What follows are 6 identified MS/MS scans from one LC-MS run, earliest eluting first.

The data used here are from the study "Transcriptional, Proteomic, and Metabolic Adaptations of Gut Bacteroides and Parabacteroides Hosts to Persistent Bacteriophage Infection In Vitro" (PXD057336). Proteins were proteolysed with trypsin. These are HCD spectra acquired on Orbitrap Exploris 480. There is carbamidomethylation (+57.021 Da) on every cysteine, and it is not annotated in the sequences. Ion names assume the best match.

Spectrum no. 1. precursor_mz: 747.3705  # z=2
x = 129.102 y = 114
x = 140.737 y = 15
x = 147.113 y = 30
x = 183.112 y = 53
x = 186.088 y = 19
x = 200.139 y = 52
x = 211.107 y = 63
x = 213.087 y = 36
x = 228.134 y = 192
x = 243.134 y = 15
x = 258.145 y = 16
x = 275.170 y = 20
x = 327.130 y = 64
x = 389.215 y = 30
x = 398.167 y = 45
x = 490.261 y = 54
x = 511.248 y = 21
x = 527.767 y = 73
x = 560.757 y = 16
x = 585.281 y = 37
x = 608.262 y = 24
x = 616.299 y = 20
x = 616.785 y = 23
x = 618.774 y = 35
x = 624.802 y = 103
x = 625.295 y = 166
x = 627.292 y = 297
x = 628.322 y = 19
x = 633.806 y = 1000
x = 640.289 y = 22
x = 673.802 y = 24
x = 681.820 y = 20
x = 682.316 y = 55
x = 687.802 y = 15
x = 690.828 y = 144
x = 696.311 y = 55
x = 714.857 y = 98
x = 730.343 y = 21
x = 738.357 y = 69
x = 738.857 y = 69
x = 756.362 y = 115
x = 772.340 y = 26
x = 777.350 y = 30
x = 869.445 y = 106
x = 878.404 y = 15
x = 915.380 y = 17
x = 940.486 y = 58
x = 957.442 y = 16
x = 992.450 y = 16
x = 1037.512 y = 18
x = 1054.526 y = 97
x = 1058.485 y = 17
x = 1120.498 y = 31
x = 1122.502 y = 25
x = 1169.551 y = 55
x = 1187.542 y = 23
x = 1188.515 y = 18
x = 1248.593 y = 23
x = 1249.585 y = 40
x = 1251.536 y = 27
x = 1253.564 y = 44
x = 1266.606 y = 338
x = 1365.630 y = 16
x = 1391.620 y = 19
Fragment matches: 129.102 y(1)-H2O+ | 147.113 y(1)+ | 186.088 internal NA | 200.139 a(2)+ | 211.107 b(2)-NH3+ | 213.087 internal PD | 228.134 b(2)+ | 243.134 internal LE | 258.145 y(2)-NH3+ | 275.170 y(2)+ | 327.130 internal NPD | 389.215 y(3)+ | 398.167 internal PDNA | 490.261 y(4)+ | 511.248 internal PDNAL | 527.767 y(9)++ | 585.281 y(10)++ | 608.262 b(6)-NH3+ | 624.802 y(11)-H2O++ | 625.295 b(6)+ | 633.806 y(11)++ | 640.289 internal PDNALE | 681.820 y(12)-H2O++ | 682.316 y(12)-NH3++ | 690.828 y(12)++ | 738.357 precursor-H2O++ | 738.857 precursor-NH3++ | 756.362 y(6)+ | 869.445 y(7)+ | 940.486 y(8)+ | 1054.526 y(9)+ | 1169.551 y(10)+ | 1248.593 y(11)-H2O+ | 1249.585 y(11)-NH3+ | 1266.606 y(11)+
Peptide matches:
1. INPDNALEHTNQK (99%)

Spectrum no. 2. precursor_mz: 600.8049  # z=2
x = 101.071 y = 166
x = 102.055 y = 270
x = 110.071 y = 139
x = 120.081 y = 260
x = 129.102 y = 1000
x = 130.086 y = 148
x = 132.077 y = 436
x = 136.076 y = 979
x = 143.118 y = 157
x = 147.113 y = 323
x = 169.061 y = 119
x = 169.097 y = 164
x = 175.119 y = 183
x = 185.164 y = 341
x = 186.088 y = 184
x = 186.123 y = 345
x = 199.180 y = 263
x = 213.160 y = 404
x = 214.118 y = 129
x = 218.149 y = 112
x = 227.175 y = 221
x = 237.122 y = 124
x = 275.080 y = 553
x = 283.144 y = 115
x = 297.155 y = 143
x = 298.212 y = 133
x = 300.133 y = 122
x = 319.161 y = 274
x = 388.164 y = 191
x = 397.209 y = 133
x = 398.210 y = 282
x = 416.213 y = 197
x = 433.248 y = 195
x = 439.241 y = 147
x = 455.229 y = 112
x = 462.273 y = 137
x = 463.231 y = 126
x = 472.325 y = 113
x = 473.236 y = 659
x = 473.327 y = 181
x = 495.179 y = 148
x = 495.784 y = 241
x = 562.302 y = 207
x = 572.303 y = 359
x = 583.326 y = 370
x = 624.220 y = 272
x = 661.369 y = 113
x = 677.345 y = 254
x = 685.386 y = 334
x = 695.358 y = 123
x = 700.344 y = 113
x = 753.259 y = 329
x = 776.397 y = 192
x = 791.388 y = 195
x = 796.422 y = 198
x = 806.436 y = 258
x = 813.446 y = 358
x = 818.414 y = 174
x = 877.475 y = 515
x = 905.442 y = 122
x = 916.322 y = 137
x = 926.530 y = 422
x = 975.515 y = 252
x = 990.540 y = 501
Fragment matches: 101.071 imm(Q) | 129.102 y(1)-H2O+ | 130.086 y(1)-NH3+ | 147.113 y(1)+ | 237.122 y(5)++ | 275.080 b(2)+ | 319.161 y(3)+ | 388.164 b(3)+ | 416.213 y(4)+ | 455.229 y(5)-H2O+ | 473.236 y(5)+ | 572.303 y(6)+ | 685.386 y(7)+ | 796.422 y(8)-NH3+ | 813.446 y(8)+ | 926.530 y(9)+
Peptide matches:
1. NCLQIVGPGDK (99%)
Further peaks fit a co-eluting peptide: ILAINPGSTSTK, 2+, precursor 601.34. Ions: 227.175 b(2)+ | 298.212 b(3)+ | 677.345 y(7)+ | 791.388 y(8)+ | 975.515 y(10)+

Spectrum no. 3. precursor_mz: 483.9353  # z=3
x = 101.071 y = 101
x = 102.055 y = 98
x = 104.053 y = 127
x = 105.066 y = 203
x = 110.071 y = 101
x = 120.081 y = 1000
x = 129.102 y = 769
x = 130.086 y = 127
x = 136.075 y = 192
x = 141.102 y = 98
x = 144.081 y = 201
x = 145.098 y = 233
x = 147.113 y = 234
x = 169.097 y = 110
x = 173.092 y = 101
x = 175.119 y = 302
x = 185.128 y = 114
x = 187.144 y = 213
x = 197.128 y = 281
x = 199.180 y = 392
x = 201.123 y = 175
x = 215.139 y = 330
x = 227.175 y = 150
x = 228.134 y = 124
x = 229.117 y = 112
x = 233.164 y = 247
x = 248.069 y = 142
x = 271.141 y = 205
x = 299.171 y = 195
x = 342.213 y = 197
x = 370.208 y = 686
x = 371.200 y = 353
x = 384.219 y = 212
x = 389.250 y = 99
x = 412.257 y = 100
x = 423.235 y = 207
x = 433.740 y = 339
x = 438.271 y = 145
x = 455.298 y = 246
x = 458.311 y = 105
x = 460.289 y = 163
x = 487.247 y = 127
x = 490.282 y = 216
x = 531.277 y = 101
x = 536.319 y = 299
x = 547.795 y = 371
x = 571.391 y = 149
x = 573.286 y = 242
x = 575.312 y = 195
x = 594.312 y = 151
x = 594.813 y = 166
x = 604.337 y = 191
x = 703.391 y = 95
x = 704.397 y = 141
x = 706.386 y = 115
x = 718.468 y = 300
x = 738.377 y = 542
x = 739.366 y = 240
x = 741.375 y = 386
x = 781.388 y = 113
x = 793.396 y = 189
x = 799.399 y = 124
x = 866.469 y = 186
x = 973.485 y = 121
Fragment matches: 102.055 a(1)+ | 136.075 imm(Y) | 175.119 y(1)+ | 215.139 a(2)+ | 389.250 y(3)+ | 433.740 y(7)++ | 460.289 y(4)+ | 487.247 b(8)-NH3++ | 490.282 y(8)++ | 531.277 b(9)++ | 547.795 y(9)++ | 575.312 y(5)+ | 604.337 y(10)++ | 738.377 y(6)+ | 866.469 y(7)+ | 973.485 b(8)-NH3+
Peptide matches:
1. ELIDIKYDALTR (99%)

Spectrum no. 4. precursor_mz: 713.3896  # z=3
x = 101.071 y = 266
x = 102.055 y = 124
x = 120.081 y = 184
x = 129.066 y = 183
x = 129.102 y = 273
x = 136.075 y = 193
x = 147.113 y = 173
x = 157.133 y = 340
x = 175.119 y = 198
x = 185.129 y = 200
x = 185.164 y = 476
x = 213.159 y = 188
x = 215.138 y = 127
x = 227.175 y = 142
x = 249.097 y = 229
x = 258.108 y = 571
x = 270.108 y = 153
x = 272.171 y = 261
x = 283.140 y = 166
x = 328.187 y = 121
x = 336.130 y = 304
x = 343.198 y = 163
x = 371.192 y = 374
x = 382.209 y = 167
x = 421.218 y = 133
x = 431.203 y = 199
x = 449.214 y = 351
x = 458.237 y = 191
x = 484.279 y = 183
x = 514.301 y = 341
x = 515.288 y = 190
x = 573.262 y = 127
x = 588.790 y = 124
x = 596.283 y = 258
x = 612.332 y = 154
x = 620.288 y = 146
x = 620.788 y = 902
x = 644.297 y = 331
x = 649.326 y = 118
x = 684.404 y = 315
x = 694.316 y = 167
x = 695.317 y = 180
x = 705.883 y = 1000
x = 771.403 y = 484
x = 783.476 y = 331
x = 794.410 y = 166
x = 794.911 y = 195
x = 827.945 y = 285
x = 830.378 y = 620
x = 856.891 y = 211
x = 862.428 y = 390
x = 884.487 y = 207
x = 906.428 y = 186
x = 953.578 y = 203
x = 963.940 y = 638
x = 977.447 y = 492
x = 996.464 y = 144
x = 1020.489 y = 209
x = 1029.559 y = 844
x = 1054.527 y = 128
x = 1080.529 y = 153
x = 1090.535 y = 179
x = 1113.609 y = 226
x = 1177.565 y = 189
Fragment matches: 101.071 a(2)+ | 102.055 imm(E) | 129.066 b(2)+ | 175.119 y(1)+ | 258.108 b(3)+ | 283.140 internal PAN | 343.198 a(4)+ | 371.192 b(4)+ | 382.209 internal PANV | 484.279 b(5)+ | 515.288 y(9)++ | 705.883 y(13)++ | 771.403 y(14)++ | 827.945 y(15)++ | 884.487 y(16)++ | 1029.559 y(9)+
Peptide matches:
1. AGEIIIMPANVPHALHAVER (90%)
Further peaks fit a co-eluting peptide: ALQCGIVGLPNVGK, 2+, precursor 713.39. Ions: 147.113 y(1)+ | 185.129 b(2)+ | 514.301 y(5)+ | 684.404 y(7)+ | 783.476 y(8)+ | 953.578 y(10)+ | 1113.609 y(11)+

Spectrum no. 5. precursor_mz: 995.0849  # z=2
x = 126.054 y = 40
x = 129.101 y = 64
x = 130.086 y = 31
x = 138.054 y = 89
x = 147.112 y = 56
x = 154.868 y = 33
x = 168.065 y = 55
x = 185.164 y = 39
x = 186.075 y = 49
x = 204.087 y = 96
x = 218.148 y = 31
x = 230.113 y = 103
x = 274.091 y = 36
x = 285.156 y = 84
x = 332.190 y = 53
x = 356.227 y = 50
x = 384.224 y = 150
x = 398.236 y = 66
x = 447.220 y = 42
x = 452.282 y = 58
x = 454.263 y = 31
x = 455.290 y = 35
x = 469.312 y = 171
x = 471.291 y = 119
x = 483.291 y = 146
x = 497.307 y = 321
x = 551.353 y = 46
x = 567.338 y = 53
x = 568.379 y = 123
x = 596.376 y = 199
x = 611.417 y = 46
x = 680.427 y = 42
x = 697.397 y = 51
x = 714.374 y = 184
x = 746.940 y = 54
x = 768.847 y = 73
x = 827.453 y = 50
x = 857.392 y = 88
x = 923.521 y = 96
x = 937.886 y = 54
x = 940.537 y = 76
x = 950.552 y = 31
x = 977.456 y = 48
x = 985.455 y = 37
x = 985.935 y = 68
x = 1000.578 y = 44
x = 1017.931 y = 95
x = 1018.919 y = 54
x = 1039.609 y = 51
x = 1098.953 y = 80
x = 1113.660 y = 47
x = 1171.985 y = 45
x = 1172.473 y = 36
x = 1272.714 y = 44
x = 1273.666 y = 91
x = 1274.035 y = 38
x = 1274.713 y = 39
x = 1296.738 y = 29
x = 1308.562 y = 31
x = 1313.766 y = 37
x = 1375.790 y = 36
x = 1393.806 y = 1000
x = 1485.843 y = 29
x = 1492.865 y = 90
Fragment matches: 129.101 y(1)-H2O+ | 130.086 y(1)-NH3+ | 147.112 y(1)+ | 185.164 a(2)+ | 285.156 internal LGGG | 356.227 y(4)-H2O+ | 384.224 b(5)+ | 454.263 y(5)-NH3+ | 469.312 a(6)+ | 471.291 y(5)+ | 497.307 b(6)+ | 568.379 a(7)+ | 596.376 b(7)+ | 697.397 y(15)++ | 714.374 y(8)+ | 746.940 y(16)++ | 827.453 y(9)+ | 923.521 y(10)-NH3+ | 940.537 y(10)+ | 950.552 b(11)+ | 1039.609 y(11)+ | 1296.738 y(14)+ | 1375.790 y(15)-H2O+ | 1393.806 y(15)+ | 1492.865 y(16)+
Peptide matches:
1. VLGGGLVPGSLVLIGGEPGIGK (90%)

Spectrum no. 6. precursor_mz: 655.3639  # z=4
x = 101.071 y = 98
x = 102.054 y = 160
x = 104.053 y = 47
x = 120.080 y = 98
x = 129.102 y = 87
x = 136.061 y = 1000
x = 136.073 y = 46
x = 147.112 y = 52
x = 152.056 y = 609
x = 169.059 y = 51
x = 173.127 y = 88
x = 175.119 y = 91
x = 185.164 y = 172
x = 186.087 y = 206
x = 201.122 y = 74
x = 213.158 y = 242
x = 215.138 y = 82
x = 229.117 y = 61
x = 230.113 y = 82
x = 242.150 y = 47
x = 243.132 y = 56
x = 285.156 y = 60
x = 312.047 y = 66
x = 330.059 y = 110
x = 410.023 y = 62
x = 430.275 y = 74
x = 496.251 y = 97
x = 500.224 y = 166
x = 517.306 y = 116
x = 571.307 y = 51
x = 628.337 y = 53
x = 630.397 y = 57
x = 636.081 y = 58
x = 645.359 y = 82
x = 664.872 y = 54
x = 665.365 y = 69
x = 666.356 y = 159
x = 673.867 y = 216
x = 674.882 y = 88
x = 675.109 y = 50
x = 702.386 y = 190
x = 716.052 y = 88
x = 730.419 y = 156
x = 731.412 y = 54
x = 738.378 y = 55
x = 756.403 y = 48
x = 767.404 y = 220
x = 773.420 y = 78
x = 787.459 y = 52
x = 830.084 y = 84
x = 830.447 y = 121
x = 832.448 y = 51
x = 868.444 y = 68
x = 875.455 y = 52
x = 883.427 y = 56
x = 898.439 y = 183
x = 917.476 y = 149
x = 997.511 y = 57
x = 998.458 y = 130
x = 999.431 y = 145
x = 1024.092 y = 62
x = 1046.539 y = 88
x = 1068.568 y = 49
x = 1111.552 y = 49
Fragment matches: 101.071 imm(Q) | 102.054 a(1)+ | 175.119 y(1)+ | 430.275 y(4)+ | 517.306 y(5)+ | 571.307 y(12)-H2O++ | 628.337 y(6)-NH3+ | 645.359 y(6)+ | 664.872 b(13)-H2O++ | 665.365 y(14)++ | 673.867 b(13)++ | 702.386 y(7)+ | 730.419 b(14)++ | 756.403 y(8)-NH3+ | 773.420 y(8)+ | 830.447 y(9)+ | 917.476 y(10)+ | 1046.539 y(11)+
Peptide matches:
1. EHKIPASITLAQGLLESGAGQSALAR (90%)
Further peaks fit a co-eluting peptide: GQVTELGAVNVMTGIYTGR, 3+, precursor 656.01. Ions: 186.087 b(2)+ | 285.156 b(3)+ | 496.251 y(4)+ | 666.356 y(6)+ | 767.404 y(7)+ | 898.439 y(8)+ | 997.511 y(9)+ | 1068.568 b(11)+ | 1111.552 y(10)+